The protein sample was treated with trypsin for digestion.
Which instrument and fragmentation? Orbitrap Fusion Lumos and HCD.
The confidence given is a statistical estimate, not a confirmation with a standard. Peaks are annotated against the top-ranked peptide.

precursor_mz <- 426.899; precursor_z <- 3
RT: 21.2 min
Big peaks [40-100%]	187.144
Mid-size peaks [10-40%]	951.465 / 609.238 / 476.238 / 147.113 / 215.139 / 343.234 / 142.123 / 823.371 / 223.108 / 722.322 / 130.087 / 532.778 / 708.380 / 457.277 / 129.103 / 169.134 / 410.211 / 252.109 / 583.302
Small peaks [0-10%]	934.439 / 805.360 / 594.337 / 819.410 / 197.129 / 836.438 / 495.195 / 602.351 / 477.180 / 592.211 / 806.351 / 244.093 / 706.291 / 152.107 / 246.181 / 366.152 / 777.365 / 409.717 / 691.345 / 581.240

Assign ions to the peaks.
y1 = 147.113 | y2 = 246.181 | y3 = 343.234 | y4 = 457.277 | y5 = 594.337 | y6 = 708.380 | y7 = 836.438 | y8 = 951.465 | y8 2+ = 476.238 | y9 2+ = 532.778 | y10 2+ = 583.302 | b2 = 215.139 | y1-H2O = 129.103 | y1-NH3 = 130.087 | y7-NH3 = 819.410 | y7-NH3 2+ = 410.211 | y8-NH3 = 934.439 | b2-H2O = 197.129 | a2 = 187.144 | int DQ = 244.093 | int NH = 252.109 | int NHN = 366.152 | int DQNH = 495.195

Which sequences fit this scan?
  ITIDQNHNPVK	99%

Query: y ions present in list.
y1, y2, y3, y4, y5, y6, y7, y8, y9 and y10.